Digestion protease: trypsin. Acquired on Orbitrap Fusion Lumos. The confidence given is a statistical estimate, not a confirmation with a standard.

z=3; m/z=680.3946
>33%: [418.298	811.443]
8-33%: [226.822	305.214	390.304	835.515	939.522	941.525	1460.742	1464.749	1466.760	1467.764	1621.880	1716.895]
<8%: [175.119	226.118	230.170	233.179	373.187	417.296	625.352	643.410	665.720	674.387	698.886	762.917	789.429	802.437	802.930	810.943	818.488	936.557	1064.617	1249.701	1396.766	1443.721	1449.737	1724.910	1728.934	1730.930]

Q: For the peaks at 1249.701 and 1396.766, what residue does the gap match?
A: The step is 147.065; phenylalanine (F) has residue mass 147.068 and matches it.

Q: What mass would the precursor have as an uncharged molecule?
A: In daltons, 2038.162, from (m/z − 1.00728) × 3.

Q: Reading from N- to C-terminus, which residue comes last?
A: Arginine (R)

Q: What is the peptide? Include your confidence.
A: (+304.21)-IPQFGQQTPMK(+304.21)R - very strong, 99%

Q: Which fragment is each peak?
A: 175.119 = y1; 226.118 = internal PQ; 305.214 = cleaved tag; 373.187 = internal PQF; 390.304 = a1; 418.298 = b1; 625.352 = y8 2+; 643.410 = b3; 674.387 = precursor-H2O 3+; 698.886 = y9 2+; 762.917 = y10 2+; 802.437 = y11-H2O 2+; 802.930 = y11-NH3 2+; 811.443 = y11 2+; 818.488 = y4-NH3; 835.515 = y4; 936.557 = y5; 1064.617 = y6; 1249.701 = y8; 1396.766 = y9; 1621.880 = y11

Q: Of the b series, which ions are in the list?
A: b1 and b3.

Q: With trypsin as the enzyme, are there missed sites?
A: Missed cleavage count: 1; located after K11.

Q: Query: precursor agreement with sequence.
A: The calculated m/z equals 680.3954; accordingly, the error equals -1.1 ppm.

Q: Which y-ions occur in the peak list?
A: y1, y4, y5, y6, y8, y9, y10 and y11.